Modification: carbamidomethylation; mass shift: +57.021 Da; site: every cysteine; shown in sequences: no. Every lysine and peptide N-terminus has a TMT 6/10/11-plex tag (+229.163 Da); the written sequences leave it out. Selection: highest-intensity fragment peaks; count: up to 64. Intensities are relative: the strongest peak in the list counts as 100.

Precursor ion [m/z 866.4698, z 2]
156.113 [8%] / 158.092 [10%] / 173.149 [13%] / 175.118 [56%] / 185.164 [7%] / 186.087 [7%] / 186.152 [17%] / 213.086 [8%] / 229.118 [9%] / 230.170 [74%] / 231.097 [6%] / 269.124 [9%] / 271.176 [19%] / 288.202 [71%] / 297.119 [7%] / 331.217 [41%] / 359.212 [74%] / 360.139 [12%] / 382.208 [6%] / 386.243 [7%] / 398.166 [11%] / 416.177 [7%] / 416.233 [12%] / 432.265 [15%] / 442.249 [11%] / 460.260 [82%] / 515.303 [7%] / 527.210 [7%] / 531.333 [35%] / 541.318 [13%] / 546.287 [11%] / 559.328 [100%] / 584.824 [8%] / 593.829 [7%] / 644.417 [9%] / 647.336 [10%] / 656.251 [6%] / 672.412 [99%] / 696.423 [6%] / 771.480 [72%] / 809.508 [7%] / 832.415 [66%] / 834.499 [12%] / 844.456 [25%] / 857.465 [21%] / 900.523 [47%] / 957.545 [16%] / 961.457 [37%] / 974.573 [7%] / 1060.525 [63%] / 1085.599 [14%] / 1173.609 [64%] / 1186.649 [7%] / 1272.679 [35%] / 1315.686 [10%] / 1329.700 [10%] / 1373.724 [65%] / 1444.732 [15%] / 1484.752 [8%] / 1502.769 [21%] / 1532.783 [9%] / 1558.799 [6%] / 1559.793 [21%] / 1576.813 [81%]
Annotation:
158.092	y1-17
175.118	y1
186.087	int GQ
213.086	int TE-18
229.118	int VE
230.170	tag ion
231.097	int TE
271.176	y2-17
288.202	y2
331.217	a1
359.212	b1
360.139	int TEE
416.177	int EGQT
432.265	a2
442.249	b2-18
460.260	b2
531.333	a3
541.318	b3-18
546.287	y4
559.328	b3
644.417	a4
647.336	y5
672.412	b4
771.480	b5
832.415	y7
857.465	parent-18^2
900.523	b6
957.545	b7
961.457	y8
1060.525	y9
1085.599	b8
1173.609	y10
1186.649	b9
1272.679	y11
1315.686	b10
1373.724	y12
1444.732	b11
Possible peptides:
1) ETVIVEGQTEEIR [very strong]
Modifications: only the fixed ones
Calculated mass: 1730.9253 Da
Error: -0.2 ppm
Matched intensity: 79%
Bond coverage: 12 of 12
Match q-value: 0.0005
Protein match: Neurofilament heavy polypeptide (Nefh, P19246)
Position in protein: 451-463
Protein's organism: Mus musculus
Precursor neutral mass: 1730.925 Da

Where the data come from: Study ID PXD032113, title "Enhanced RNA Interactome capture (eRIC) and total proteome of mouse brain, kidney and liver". In terms of species, the sample is from Mus musculus. Sample conditions: strain: C57BL/6J; genotype: wild type. Enzymatic digestion was performed using trypsin. Measurements were performed with Orbitrap Fusion Lumos as the instrument.